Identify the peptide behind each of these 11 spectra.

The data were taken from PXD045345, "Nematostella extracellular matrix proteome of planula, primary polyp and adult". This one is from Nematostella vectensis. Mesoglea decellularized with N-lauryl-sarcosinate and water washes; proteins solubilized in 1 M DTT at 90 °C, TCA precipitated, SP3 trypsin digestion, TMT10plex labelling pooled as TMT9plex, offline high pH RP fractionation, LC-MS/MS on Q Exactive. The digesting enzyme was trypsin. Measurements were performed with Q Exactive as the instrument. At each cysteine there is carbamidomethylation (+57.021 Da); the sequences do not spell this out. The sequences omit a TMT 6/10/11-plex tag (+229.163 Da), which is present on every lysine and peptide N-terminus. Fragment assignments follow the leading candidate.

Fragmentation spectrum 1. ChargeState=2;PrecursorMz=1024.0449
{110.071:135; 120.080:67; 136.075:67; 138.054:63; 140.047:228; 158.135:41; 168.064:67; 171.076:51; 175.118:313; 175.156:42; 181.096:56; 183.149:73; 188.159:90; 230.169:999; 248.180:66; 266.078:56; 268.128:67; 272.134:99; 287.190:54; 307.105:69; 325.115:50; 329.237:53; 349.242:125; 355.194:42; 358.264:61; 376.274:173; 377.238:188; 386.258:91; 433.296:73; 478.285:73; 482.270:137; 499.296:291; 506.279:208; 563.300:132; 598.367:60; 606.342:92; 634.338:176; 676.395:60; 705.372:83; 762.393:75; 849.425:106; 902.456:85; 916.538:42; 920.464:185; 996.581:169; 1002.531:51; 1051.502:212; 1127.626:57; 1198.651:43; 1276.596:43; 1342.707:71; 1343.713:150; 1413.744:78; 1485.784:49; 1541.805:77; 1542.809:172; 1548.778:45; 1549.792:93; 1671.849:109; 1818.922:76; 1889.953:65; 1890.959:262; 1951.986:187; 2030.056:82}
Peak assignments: y1 +R 175.12, y4 +PIN 499.30, y5 +V 598.37, y9 996.58, y10 +M 1127.63, y11 +A 1198.65, y13 +GS 1342.71, y14 +A 1413.74, y16 +GA 1541.81, b1 +F 377.24, b2 +E 506.28, b3 +G 563.30, b4 +A 634.34, b5 +A 705.37, b6 +G 762.39, b7 +S 849.43, b8 +A 920.46, b9 +M 1051.50, b14 1548.78, y2-NH3 272.13, y4-NH3 482.27, b8-H2O 902.46, a1 349.24, a2 478.29, a4 606.34, imm F 120.08, tag ion 230.17
Possible sequences:
1. FEGAAGSAMPTSLVPINR: 99%
Elemental formula: C87[13C]4H148N23[15N]O27S
Matched intensity: 57%
Bond coverage: 12 of 17
Stretches of unproven order: P10-L13, P15-N17

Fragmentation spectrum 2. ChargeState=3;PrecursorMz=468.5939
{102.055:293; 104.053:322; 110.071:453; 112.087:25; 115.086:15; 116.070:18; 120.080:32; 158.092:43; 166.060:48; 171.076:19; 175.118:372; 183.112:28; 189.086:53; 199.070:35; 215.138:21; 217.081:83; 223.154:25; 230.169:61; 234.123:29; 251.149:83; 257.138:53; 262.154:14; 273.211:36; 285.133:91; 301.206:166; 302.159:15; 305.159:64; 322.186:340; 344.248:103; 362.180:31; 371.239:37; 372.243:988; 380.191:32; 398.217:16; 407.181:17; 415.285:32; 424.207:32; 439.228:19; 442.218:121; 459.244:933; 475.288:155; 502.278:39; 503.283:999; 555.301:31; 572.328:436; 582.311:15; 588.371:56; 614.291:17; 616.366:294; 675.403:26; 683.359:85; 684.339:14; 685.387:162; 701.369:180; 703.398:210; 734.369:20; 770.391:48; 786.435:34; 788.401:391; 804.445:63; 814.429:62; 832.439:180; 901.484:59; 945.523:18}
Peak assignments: y1 +R 175.12, y2 +F 322.19, y3 +H 459.24, y4 +I 572.33, y5 +E 701.37, y6 +S 788.40, y7 +L 901.48, b1 +A 301.21, b2 +A 372.24, b3 +M 503.28, b4 +L 616.37, b5 +S 703.40, b6 +E 832.44, b7 +I 945.52, y1-NH3 158.09, y2-NH3 305.16, y3-NH3 442.22, y4-NH3 555.30, y5-H2O 683.36, y5-NH3 684.34, y6-H2O 770.39, b5-H2O 685.39, b6-H2O 814.43, a1 273.21, a2 344.25, a3 475.29, a4 588.37, a5 675.40, a6 804.45, internal SE-CO 189.09, internal SE-H2O 199.07, internal SE 217.08, internal IH-CO 223.15, internal IH 251.15, internal HF-CO 257.14, internal HF 285.13, internal EIH-H2O 362.18, internal EIH 380.19, internal IHF 398.22, imm E 102.06, imm M 104.05, imm H 110.07, imm R-NH3 112.09, imm F 120.08, tag ion 230.17
Possible sequences:
1. AAMLSEIHFR: 99%
Elemental formula: C60[13C]4H103N16[15N]O16S
Matched intensity: 95%
Bond coverage: 9 of 9
Stretches of unproven order: none

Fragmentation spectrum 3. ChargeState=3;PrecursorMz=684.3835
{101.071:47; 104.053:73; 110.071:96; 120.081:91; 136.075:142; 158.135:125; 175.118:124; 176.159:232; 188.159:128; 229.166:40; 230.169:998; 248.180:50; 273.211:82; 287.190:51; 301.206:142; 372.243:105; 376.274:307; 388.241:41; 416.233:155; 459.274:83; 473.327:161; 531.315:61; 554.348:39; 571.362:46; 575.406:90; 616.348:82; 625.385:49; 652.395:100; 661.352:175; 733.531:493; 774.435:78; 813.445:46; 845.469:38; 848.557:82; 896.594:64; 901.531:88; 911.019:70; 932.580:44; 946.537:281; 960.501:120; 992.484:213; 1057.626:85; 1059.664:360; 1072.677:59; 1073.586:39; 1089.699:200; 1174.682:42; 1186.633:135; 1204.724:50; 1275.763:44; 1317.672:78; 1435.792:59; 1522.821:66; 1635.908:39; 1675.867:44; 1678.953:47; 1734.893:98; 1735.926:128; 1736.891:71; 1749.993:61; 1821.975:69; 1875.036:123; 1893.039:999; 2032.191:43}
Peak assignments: y1 +K 376.27, y2 +K 733.53, y3 +Y 896.59, y4 +Y 1059.66, y5 +D 1174.68, y7 +FN 1435.79, y8 +S 1522.82, y9 +I 1635.91, b1 +G 287.19, b2 +E 416.23, b4 +IS 616.35, b7 +FND 992.48, b10 +YYK 1675.87, a2 388.24, imm F 120.08, imm Y 136.08, tag ion 230.17
Possible sequences:
1. GEISFNDYYKK: 99%
Elemental formula: C87[13C]12H150N17[15N]3O26
Matched intensity: 38%
Bond coverage: 9 of 10
Stretches of unproven order: F5-N6

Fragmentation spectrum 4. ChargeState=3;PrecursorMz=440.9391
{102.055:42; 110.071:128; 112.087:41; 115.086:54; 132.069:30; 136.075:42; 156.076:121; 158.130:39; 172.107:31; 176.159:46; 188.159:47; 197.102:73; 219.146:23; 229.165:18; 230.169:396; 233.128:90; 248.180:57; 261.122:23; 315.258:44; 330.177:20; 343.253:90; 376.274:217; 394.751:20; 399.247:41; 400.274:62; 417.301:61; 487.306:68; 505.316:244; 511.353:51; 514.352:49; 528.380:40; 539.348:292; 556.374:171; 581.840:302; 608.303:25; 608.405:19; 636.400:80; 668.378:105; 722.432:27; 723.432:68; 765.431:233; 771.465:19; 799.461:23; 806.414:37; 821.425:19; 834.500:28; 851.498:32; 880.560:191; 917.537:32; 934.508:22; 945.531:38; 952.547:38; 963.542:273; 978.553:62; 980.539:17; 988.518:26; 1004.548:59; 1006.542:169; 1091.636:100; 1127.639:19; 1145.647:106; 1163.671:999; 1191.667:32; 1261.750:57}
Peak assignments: y1 +K 376.27, y2 +E 505.32, y3 +Y 668.38, y4 +P 765.43, y6 +GR 978.55, b1 +I 343.25, b2 +G 400.27, b3 +R 556.37, b6 +PYE 945.53, y2-H2O 487.31, b3-NH3 539.35, b4-NH3 636.40, b5-NH3 799.46, a1 315.26, a3 528.38, a6 917.54, imm E 102.06, imm R-NH3 112.09, imm Y 136.08, tag ion 230.17
Possible sequences:
1. IGRPYEK: 99%
Elemental formula: C55[13C]8H103N13[15N]2O15
Matched intensity: 39%
Bond coverage: 6 of 6
Stretches of unproven order: none

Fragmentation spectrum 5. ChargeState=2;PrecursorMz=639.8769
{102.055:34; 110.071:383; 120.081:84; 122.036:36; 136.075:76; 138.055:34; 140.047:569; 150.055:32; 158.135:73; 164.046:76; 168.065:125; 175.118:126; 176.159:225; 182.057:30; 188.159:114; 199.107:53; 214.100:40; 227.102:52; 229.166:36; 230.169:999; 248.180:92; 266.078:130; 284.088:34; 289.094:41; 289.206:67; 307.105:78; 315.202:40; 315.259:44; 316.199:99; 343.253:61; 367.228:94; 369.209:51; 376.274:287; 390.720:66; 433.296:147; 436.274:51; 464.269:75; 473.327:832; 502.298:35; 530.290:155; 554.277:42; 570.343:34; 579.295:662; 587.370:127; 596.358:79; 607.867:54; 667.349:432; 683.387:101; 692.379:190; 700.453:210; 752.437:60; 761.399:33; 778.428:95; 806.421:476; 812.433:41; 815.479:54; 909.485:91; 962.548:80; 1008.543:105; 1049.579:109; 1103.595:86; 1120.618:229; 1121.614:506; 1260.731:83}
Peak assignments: y1 +K 376.27, y2 +P 473.33, y3 +N 587.37, y4 +L 700.45, y5 +D 815.48, y6 +F 962.55, b2 +SF 464.27, b3 +D 579.30, b4 +L 692.38, b5 +N 806.42, y3-NH3 570.34, a1 289.21, a2 436.27, a5 778.43, imm F 120.08, tag ion 230.17
Possible sequences:
1. SFDLNPK: 99%
Elemental formula: C53[13C]8H97N11[15N]2O16
Matched intensity: 45%
Bond coverage: 6 of 6
Stretches of unproven order: none

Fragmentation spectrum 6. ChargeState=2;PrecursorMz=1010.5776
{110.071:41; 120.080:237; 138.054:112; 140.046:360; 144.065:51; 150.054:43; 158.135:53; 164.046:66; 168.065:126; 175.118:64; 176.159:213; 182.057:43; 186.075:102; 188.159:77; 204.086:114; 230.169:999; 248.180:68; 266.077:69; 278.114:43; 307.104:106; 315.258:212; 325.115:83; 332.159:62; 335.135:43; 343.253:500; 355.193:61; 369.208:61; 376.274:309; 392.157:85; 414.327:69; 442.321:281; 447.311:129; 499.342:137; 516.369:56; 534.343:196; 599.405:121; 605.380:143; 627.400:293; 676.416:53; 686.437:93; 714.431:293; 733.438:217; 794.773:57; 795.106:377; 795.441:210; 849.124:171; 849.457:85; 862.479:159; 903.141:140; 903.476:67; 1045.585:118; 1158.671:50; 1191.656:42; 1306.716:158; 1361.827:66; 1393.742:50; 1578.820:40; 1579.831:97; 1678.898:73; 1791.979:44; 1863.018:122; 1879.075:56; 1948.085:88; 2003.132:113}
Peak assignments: y1 +K 376.27, y2 +A 447.31, y3 +S 534.34, y4 +A 605.38, y5 +A 676.42, y6 +G 733.44, y7 +E 862.48, y11 1306.72, y12 +S 1393.74, y14 +GQ 1578.82, b1 +L 343.25, b2 +V 442.32, b3 +G 499.34, b4 +Q 627.40, b5 +S 714.43, b8 +PYA 1045.59, b9 +I 1158.67, y10-H2O 1191.66, a1 315.26, a2 414.33, a4 599.41, a5 686.44, internal PYA 332.16, tag ion 230.17
Possible sequences:
1. LVGQSPYAIEGAASAK: 99%
Elemental formula: C85[13C]8H152N20[15N]2O27
Matched intensity: 53%
Bond coverage: 13 of 15
Stretches of unproven order: P6-A8

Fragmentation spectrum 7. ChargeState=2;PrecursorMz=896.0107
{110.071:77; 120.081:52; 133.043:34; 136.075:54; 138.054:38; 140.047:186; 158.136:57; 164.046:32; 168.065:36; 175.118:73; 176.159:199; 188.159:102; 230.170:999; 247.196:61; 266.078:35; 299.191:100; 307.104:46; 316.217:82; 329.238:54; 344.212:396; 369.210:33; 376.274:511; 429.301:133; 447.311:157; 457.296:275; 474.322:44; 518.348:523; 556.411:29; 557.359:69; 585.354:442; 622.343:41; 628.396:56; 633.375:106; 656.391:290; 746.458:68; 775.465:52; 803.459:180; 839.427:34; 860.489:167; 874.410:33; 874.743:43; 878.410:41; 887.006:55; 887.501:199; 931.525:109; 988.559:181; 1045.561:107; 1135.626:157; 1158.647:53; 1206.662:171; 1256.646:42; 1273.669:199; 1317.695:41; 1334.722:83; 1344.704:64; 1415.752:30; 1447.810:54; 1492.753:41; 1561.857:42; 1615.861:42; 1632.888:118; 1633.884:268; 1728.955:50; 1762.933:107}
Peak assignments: y1 +K 376.27, y2 +A 447.31, y3 +A 518.35, y4 +D 633.38, y5 +L 746.46, y8 +GAN 988.56, y9 +F 1135.63, y10 +A 1206.66, y11 +Q 1334.72, y12 +L 1447.81, b1 +N 344.21, b2 +L 457.30, b3 +Q 585.35, b4 +A 656.39, b5 +F 803.46, b7 +GA 931.53, b8 +N 1045.56, b9 +L 1158.65, b10 +D 1273.67, b11 +A 1344.70, b12 +A 1415.75, y11-NH3 1317.70, b10-NH3 1256.65, a1 316.22, a2 429.30, a3 557.36, a4 628.40, a5 775.47, precursor-H2O(2+) 887.01, precursor-NH3(2+) 887.50, imm F 120.08, tag ion 230.17
Possible sequences:
1. NLQAFGANLDAAK: 99%
Elemental formula: C74[13C]8H133N19[15N]2O23
Matched intensity: 72%
Bond coverage: 11 of 12
Stretches of unproven order: G6-A7

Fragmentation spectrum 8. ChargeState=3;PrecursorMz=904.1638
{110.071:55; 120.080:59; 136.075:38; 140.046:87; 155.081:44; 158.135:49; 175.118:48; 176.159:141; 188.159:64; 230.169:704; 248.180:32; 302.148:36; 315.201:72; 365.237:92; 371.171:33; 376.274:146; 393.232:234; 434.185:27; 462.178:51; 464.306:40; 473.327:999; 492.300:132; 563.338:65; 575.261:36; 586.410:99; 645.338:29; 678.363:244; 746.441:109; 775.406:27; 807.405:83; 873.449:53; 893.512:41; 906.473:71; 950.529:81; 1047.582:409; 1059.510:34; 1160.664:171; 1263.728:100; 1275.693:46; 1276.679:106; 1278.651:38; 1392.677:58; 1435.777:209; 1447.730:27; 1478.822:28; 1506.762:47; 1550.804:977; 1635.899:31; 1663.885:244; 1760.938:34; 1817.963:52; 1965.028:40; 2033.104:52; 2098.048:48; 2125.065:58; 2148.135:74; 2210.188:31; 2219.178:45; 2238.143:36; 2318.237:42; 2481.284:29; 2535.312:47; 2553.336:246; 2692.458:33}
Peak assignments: y1 +K 376.27, y2 +P 473.33, y3 +L 586.41, y4 +C 746.44, y5 +F 893.51, y6 +G 950.53, y7 +P 1047.58, y8 +L 1160.66, y9 +D 1275.69, y11 +GD 1447.73, y14 +EVK 2033.10, y15 +D 2148.14, y16 +A 2219.18, y17 +V 2318.24, b1 +Y 393.23, b2 +V 492.30, b3 +A 563.34, b4 +D 678.36, b5 +E 807.41, b6 +V 906.47, b7 +K 1263.73, b9 +GD 1435.78, b10 +D 1550.80, b11 +L 1663.89, b12 +P 1760.94, b13 +G 1817.96, b14 +F 1965.03, b15 +C 2125.07, b16 +L 2238.14, a1 365.24, a2 464.31, a11 1635.90, internal PG 155.08, internal PGF 302.15, internal CLP 371.17, internal PGFC 462.18, internal PGFCL 575.26, internal KGDD 645.34, imm F 120.08, imm Y 136.08, tag ion 230.17
Possible sequences:
1. YVADEVKGDDLPGFCLPK: 99%
Elemental formula: C115[13C]12H199N24[15N]3O35S
Matched intensity: 81%
Bond coverage: 16 of 17
Stretches of unproven order: G8-D9

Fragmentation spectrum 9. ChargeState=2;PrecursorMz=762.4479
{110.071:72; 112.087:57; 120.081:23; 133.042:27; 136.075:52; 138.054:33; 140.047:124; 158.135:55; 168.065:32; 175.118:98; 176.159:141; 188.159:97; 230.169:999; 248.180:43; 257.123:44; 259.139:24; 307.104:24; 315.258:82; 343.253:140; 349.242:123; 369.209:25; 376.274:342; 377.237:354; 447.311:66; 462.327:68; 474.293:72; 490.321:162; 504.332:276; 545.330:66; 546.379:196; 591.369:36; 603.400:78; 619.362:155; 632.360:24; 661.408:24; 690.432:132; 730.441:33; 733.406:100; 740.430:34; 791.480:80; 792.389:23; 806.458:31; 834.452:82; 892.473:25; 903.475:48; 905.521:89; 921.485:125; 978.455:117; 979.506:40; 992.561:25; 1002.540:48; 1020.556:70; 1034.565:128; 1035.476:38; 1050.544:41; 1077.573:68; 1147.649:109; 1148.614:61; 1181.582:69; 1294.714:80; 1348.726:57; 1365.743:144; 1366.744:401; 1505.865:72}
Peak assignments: y1 +K 376.27, y2 +A 447.31, y3 +G 504.33, y4 +V 603.40, y5 +S 690.43, y6 +T 791.48, y7 +N 905.52, y8 +E 1034.57, y9 +I 1147.65, b1 +F 377.24, b2 +I 490.32, b3 +E 619.36, b4 +N 733.41, b5 +T 834.45, b6 +S 921.49, b7 +V 1020.56, b8 +G 1077.57, b9 +A 1148.61, b6-H2O 903.48, b7-H2O 1002.54, a1 349.24, a2 462.33, a3 591.37, a5 806.46, a7 992.56, imm F 120.08, tag ion 230.17
Possible sequences:
1. FIENTSVGAK: 99%
Elemental formula: C63[13C]8H116N14[15N]2O20
Matched intensity: 59%
Bond coverage: 9 of 9
Stretches of unproven order: none

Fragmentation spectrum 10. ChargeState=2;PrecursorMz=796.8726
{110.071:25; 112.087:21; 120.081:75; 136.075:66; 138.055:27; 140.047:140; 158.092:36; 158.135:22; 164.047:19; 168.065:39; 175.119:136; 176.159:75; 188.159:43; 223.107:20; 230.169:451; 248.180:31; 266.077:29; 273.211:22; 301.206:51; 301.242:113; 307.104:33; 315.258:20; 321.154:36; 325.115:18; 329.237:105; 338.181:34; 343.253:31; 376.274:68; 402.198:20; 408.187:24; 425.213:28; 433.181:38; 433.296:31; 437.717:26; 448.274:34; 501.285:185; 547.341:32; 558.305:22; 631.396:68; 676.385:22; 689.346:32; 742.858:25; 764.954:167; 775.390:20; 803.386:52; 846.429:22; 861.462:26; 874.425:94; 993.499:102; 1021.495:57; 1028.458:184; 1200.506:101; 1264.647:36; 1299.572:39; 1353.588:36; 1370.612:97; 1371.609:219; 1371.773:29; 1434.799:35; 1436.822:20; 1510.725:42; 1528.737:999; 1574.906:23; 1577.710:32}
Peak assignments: y1 +R 175.12, y2 +Y 338.18, y3 +S 425.21, b1 +V 329.24, b3 +GD 501.29, b4 +G 558.31, b5 +M 689.35, b6 +N 803.39, b7 +A 874.43, b8 +F 1021.50, y1-NH3 158.09, y2-NH3 321.15, y3-NH3 408.19, y9-CH4SO 1028.46, y11-CH4SO 1200.51, a1 301.24, a6 775.39, a7 846.43, a8 993.50, imm R-NH3 112.09, imm F 120.08, imm Y 136.08, tag ion 230.17
Possible sequences:
1. VGDGMNAFM(ox)SYR: 99%
Elemental formula: C65[13C]4H106N17[15N]O21S2
Matched intensity: 42%
Bond coverage: 10 of 11
Stretches of unproven order: G2-D3

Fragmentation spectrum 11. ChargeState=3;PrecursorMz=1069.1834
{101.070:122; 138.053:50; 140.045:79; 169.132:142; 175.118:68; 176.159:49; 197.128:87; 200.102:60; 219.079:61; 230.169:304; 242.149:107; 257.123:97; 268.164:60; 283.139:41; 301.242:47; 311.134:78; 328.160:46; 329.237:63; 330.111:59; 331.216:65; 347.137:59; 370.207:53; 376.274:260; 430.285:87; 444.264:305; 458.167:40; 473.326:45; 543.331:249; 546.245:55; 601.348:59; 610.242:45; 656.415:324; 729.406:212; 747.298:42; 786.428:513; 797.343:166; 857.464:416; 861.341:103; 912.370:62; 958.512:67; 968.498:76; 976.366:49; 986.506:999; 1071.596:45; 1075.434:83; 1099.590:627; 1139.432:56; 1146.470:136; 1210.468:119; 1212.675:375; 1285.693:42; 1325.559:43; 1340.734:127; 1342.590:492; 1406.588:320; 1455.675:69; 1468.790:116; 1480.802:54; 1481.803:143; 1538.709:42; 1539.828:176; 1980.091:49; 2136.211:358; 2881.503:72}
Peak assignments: y1 +R 175.12, y4 +CM(ox)Q 610.24, y5 +H 747.30, y6 +N 861.34, y7 +D 976.37, y8 +Y 1139.43, y9 +A 1210.47, y11 +PV 1406.59, b1 +T 331.22, b2 +V 430.29, b5 +GGG 601.35, b6 +Q 729.41, b7 +G 786.43, b8 +A 857.46, b9 +E 986.51, b10 +I 1099.59, b11 +L 1212.68, b12 +Q 1340.73, b13 +Q 1468.79, b14 +A 1539.83, y4-CH4SO 546.25, y6-CH4SO 797.34, y7-CH4SO 912.37, y8-CH4SO 1075.43, y9-CH4SO 1146.47, y11-CH4SO 1342.59, y12-CH4SO 1455.68, b9-H2O 968.50, a9 958.51, a10 1071.60, internal PV-CO 169.13, internal PV 197.13, internal QA 200.10, internal AM(ox) 219.08, internal LQ 242.15, internal QQ 257.12, internal PVA 268.16, internal QQA 328.16, internal QAM(ox) 347.14, internal LQQ 370.21, imm Q 101.07, tag ion 230.17
Possible sequences:
1. TVGGGQGAEILQQAM(ox)LPVAYDNHCM(ox)QR: 99%
Elemental formula: C131[13C]4H218N39[15N]O44S3
Matched intensity: 74%
Bond coverage: 20 of 26
Stretches of unproven order: M15-L16, P17-V18, C24-Q26